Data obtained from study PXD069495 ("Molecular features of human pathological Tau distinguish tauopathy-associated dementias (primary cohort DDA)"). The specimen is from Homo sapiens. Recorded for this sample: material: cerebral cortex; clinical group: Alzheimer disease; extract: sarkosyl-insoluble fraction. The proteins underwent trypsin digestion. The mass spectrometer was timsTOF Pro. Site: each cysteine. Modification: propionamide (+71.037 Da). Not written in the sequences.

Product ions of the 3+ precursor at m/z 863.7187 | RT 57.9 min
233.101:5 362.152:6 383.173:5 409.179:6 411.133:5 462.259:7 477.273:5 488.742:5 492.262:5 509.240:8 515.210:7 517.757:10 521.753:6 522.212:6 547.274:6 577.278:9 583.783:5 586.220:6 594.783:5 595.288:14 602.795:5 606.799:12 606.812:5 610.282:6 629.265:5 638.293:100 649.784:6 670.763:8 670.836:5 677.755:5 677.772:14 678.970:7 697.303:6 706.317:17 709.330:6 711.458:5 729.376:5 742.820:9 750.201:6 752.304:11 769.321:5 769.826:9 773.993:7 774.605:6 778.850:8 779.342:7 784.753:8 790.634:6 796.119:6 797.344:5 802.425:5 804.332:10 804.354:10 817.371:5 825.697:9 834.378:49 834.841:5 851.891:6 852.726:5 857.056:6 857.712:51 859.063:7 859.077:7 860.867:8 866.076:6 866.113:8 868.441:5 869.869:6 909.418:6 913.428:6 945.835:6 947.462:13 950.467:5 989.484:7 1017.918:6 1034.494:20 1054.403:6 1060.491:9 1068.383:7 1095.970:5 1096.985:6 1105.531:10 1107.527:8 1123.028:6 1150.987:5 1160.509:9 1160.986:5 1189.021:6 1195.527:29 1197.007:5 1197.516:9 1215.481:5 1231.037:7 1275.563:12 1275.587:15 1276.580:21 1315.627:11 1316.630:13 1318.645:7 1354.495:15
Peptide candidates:
1. QAAEDSATEHESDIASLQEDLCR (fairly high)
Molecular formula: C103H165N31O45S
Monoisotopic mass: 2588.1297 Da
Backbone bonds with an ion: 9 of 22
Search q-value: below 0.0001
Protein match: Coiled-coil domain-containing protein 136 (CCDC136, Q96JN2)
Location: 155-177
Precursor neutral mass: 2588.134 Da
Matched peaks:
m/z 409.18: y6-NH3++
m/z 509.24: y8-NH3++
m/z 515.21: b5+
m/z 577.28: y4+
m/z 677.76: b13-NH3++
m/z 706.32: y5+
m/z 769.32: b15-H2O++
m/z 769.83: b15-H2O++ 13C
m/z 834.38: y6+
m/z 857.71: parent-H2O+++
m/z 869.87: b17-NH3++
m/z 947.46: y7+
m/z 1034.49: y8+
m/z 1105.53: y9+
m/z 1195.53: y21++
m/z 1231.04: y22++
m/z 1315.63: y11-H2O+
m/z 1316.63: y11-H2O+ 13C
m/z 1354.50: b13-NH3+